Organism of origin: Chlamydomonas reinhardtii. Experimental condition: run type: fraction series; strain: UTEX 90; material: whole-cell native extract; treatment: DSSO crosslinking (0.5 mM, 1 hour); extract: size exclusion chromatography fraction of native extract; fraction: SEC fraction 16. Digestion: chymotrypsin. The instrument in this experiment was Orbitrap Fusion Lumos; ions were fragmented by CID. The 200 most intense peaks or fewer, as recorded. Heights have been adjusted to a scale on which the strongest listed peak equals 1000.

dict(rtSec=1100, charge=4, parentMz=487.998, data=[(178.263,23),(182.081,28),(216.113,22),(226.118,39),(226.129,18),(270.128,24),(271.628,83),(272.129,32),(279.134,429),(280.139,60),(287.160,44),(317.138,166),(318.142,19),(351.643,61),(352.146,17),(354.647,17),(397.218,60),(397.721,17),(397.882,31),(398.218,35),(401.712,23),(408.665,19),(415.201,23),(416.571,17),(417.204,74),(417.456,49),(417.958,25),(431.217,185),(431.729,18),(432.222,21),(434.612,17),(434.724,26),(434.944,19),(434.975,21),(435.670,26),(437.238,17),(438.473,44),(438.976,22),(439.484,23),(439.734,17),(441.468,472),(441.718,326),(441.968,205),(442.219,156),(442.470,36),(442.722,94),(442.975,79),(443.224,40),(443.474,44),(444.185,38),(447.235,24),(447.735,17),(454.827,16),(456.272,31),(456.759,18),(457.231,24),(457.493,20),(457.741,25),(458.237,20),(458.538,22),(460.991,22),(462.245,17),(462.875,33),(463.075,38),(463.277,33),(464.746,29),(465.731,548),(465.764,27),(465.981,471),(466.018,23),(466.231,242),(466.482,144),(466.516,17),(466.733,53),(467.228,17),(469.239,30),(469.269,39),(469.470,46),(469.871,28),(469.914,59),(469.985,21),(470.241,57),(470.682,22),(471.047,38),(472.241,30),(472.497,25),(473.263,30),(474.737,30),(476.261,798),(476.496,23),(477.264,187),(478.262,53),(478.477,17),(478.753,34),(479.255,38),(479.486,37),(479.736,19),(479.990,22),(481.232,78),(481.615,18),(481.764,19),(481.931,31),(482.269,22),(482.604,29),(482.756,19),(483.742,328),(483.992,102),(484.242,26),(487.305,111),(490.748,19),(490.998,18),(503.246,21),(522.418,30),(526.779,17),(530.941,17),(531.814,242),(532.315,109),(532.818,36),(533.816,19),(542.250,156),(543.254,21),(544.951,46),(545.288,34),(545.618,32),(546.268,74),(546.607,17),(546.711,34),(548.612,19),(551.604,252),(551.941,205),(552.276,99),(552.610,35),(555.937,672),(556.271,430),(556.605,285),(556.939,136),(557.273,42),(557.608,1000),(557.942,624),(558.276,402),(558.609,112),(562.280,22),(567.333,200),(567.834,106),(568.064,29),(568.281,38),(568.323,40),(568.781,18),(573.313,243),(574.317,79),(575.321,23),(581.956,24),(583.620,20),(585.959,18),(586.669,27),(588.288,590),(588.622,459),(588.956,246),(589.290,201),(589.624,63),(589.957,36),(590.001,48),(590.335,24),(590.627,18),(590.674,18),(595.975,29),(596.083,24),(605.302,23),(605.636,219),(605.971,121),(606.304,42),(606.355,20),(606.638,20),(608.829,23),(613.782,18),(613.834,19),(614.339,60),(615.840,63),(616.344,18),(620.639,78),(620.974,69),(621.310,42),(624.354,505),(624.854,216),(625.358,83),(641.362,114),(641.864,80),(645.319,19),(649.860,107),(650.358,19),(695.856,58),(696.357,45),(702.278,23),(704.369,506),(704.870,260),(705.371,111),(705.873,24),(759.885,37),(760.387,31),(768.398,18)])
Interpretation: RC[Carbamidomethyl]PQC[Carbamidomethyl]NAPKRRFVPY, probability 0.99
Modifications: carbamidomethylation on C2 and carbamidomethylation on C5
Calculated mass: 1947.9672 Da
Matched intensity: 24%
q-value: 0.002
From protein: Uncharacterized protein (CHLRE_12g510400v5, A8IKN8)
Residues the ladder does not order: R1-C2, P8-V13
Annotated peaks: 182.081 is y1+, 279.134 is y2+, 531.814 is y8++, 567.333 is y9++, 624.354 is y10++, 416.571 is y10+++, 704.369 is y11++, 469.914 is y11+++, 768.398 is y12++, 544.951 is y13+++, 317.138 is b2+, 542.250 is b4+, 271.628 is b4++, 702.278 is b5+, 351.643 is b5++, 408.665 is b6++, 444.185 is b7++, 615.840 is y10-NH3++, 695.856 is y11-NH3++, 759.885 is y12-NH3++, 435.670 is b7-NH3++, 483.742 is precursor-NH3++++, 272.129 is b4++ isotope, 280.139 is y2+ isotope, 318.142 is b2+ isotope, 352.146 is b5++ isotope, 483.992 is precursor-NH3++++ isotope, 484.242 is precursor-NH3++++ 2nd isotope, 532.315 is y8++ isotope, 532.818 is y8++ 2nd isotope, 543.254 is b4+ isotope, 545.288 is y13+++ isotope, 545.618 is y13+++ 2nd isotope, 567.834 is y9++ isotope, 616.344 is y10-NH3++ isotope, 624.854 is y10++ isotope, 625.358 is y10++ 2nd isotope, 696.357 is y11-NH3++ isotope, 704.870 is y11++ isotope, 705.371 is y11++ 2nd isotope, 705.873 is y11++ 3rd isotope, 760.387 is y12-NH3++ isotope